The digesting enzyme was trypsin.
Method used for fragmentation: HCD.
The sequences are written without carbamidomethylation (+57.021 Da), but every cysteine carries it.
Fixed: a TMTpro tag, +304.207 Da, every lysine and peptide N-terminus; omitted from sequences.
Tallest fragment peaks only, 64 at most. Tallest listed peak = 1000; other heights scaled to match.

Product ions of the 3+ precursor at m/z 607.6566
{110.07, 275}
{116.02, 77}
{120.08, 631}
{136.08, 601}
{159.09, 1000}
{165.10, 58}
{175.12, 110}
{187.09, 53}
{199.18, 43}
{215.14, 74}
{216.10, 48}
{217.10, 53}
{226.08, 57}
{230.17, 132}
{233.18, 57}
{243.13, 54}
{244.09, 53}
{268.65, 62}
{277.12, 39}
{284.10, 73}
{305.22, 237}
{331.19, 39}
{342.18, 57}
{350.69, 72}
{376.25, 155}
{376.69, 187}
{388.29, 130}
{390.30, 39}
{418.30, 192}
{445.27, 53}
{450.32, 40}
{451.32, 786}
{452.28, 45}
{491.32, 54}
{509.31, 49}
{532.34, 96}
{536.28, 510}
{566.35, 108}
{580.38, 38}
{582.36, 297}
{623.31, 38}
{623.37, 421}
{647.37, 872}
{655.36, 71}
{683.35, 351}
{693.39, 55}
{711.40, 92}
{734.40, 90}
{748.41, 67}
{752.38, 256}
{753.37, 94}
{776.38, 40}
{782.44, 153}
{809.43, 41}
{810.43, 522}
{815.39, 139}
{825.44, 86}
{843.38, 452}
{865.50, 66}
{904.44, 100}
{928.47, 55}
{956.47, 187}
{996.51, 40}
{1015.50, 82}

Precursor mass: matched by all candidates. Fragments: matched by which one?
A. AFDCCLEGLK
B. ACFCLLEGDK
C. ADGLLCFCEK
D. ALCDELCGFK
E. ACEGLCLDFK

Candidate B. Matched b and y ions per candidate: 2 for A, 9 for B, 2 for C, 2 for D and 3 for E.

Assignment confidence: secure
Annotation:
ion	m/z
imm(F)	120.08
whole tag	305.22
b1	376.25
y1	451.32
b2	536.28
y2	566.35
y3	623.37
a3	655.36
b3	683.35
y4-18	734.40
a4	815.39
b4	843.38
y5	865.50
a5	928.47
b5	956.47